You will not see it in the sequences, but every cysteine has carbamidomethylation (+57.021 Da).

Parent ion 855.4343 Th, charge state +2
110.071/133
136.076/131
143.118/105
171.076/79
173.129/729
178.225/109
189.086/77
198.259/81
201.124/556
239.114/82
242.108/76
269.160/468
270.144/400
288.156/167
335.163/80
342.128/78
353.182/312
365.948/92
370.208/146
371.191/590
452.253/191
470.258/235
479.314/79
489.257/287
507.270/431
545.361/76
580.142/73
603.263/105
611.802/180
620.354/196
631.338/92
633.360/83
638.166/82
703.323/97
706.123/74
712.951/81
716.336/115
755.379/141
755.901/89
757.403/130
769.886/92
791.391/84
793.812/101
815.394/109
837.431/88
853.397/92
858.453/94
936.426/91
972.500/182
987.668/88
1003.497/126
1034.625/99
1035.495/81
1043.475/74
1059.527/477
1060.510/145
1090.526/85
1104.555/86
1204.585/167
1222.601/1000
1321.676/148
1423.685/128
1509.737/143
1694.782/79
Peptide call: SLSTVYSNTHIHTHL 99%
Formula: C75H116N22O24 | Monoisotopic mass: 1708.8533 Da | Bond coverage: 12 of 14 | Neutral mass: 1708.854 Da | Residues whose order the peaks leave open: S1-L2, H14-L15
Labelled peaks: 110.071 -> imm(H) | 136.076 -> imm(Y) | 171.076 -> internal-ST-H2O | 173.129 -> a2 | 189.086 -> internal-ST | 201.124 -> b2 | 239.114 -> internal-TH | 269.160 -> y2 | 270.144 -> b3-H2O | 288.156 -> b3 | 370.208 -> y3 | 371.191 -> b4-H2O | 470.258 -> b5-H2O | 489.257 -> y4-H2O | 507.270 -> y4 | 611.802 -> y10^2+ | 620.354 -> y5 | 755.379 -> y13^2+ | 757.403 -> y6 | 858.453 -> y7 | 936.426 -> b9-NH3 | 972.500 -> y8 | 1059.527 -> y9 | 1090.526 -> b10 | 1204.585 -> y10-H2O | 1222.601 -> y10 | 1321.676 -> y11 | 1423.685 -> b13-H2O | 1509.737 -> y13

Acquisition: Sample conditions: run type: standard. Ion dissociation was performed by HCD. The peptides are synthetic standards.